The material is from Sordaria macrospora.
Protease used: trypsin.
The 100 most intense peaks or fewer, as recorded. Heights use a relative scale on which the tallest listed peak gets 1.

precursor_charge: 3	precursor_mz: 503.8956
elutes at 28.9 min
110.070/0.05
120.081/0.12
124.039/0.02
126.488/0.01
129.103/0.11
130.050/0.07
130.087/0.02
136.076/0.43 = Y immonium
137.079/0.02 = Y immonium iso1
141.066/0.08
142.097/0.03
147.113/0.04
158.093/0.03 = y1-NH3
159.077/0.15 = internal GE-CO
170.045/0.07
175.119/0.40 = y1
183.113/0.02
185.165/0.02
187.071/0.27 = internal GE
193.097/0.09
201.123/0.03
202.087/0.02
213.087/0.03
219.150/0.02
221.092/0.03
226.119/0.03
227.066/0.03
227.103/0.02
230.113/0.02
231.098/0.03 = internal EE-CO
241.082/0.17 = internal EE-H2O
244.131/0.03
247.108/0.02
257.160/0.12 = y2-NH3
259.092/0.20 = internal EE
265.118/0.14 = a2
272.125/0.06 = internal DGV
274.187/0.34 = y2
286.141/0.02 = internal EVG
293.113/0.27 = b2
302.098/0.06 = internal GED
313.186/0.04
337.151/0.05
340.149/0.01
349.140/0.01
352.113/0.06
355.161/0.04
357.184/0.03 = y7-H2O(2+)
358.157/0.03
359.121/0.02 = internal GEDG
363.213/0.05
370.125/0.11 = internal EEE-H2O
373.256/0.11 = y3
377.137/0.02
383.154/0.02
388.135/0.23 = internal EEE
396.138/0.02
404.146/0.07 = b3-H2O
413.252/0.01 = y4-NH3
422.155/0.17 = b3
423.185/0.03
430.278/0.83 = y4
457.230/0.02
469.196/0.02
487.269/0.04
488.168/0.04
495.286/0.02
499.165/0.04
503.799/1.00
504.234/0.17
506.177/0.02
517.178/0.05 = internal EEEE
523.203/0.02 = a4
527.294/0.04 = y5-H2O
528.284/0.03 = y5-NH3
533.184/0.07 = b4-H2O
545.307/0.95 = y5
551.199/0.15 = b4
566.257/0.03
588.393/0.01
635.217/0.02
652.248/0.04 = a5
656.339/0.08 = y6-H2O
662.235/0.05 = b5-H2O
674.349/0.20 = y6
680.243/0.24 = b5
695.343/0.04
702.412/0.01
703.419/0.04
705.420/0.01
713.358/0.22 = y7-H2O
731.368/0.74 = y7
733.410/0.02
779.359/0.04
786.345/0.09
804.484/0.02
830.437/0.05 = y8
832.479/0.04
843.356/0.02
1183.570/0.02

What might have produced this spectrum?
YEEEEVGEDGVVR
Reliability: 0.99
Also possible: -

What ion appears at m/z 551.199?
Identity of m/z 551.199: b4 - the first 4 residues (YEEE), charge 1+.

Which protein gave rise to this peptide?
Uncharacterized protein (SMACR_01542, A0A8S9A5C1), residues 247 to 259.

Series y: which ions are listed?
y1, y2, y3, y4, y5, y6, y7 and y8.

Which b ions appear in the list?
b2, b3, b4 and b5.